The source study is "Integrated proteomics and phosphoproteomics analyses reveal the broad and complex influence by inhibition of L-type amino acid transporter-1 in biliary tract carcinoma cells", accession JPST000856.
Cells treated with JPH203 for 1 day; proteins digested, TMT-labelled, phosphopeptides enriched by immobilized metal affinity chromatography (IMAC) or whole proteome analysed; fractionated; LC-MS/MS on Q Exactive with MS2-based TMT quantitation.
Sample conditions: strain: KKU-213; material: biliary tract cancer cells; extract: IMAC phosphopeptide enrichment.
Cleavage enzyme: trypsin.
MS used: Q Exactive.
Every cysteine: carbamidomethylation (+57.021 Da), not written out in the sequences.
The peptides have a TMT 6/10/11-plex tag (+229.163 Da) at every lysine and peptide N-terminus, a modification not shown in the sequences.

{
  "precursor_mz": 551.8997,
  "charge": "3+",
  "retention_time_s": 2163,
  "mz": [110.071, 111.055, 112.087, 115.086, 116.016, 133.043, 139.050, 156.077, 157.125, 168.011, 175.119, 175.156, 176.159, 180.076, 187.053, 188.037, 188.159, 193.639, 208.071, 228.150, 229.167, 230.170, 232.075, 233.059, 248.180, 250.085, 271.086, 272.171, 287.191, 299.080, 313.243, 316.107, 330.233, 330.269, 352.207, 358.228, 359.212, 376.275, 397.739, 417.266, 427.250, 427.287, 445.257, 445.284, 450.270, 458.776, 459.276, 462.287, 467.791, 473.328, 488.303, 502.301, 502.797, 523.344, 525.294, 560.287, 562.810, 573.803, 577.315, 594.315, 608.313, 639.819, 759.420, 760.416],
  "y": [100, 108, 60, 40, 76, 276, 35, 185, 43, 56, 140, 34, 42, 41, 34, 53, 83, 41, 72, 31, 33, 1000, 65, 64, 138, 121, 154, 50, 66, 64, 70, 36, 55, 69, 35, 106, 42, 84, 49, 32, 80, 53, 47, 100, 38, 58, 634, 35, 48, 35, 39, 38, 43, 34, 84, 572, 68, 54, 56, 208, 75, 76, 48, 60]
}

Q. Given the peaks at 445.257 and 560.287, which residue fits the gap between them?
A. It works out to 115.030, which fits aspartate (D) (residue mass 115.027).

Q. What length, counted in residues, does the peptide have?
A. Residues: 10.

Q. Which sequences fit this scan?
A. GASDKCS[+79.9663]CCA [98%]

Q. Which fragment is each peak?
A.
mz,ion
250.085,y(2)
287.191,b(1)
358.228,b(2)
445.257,b(3)
560.287,b(4)
459.276,b(5) 2+
232.075,y(2)-H2O
427.250,b(3)-H2O
450.270,b(5)-H2O 2+
573.803,b(7)-H3PO4 2+
330.233,a(2)
417.266,a(3)
133.043,imm C(cam)
230.170,whole tag

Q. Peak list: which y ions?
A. y2.

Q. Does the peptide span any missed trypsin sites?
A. Yes, 1: after K5.

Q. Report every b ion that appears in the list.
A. b1, b2, b3, b4 and b5.